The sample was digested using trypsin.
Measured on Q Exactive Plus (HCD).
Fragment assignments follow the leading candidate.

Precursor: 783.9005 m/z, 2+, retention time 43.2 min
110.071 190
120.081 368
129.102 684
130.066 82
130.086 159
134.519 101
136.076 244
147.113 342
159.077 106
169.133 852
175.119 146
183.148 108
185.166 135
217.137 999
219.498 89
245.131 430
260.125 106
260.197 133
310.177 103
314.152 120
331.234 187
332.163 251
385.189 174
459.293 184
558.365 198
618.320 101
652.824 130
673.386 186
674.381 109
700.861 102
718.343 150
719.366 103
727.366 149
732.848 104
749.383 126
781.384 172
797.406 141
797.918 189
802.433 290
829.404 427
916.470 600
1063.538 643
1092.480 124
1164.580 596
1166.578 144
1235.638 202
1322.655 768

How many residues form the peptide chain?
The peptide has 14 residues.

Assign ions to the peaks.
- 147.113: y(1)
- 260.197: y(2)
- 331.234: y(3)
- 459.293: y(4)
- 558.365: y(5)
- 673.386: y(6)
- 802.433: y(7)
- 916.470: y(8)
- 1063.538: y(9)
- 1164.580: y(10)
- 1235.638: y(11)
- 618.320: y(11)^2
- 1322.655: y(12)
- 727.366: y(13)^2
- 245.131: b(2)
- 332.163: b(3)
- 129.102: y(1)-H2O
- 130.086: y(1)-NH3
- 652.824: y(12)-H2O^2
- 718.343: y(13)-H2O^2
- 314.152: b(3)-H2O
- 385.189: b(4)-H2O
- 217.137: a(2)
- 159.077: internal-SA
- 260.125: internal-SAT
- 120.081: Imm-F

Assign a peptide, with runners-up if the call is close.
{"LMSATFNEDVQALK": 0.90}

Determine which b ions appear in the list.
b2 and b3.

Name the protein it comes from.
Probable ATP-dependent RNA helicase DDX56 (DDX56, Q9NY93), residues 195 to 208.

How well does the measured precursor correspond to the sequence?
By calculation the m/z is 783.8952, which means an error of +6.7 ppm.

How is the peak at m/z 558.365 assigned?
The peak at m/z 558.365 belongs to y(5), i.e. the last 5 residues (VQALK), charge 1+.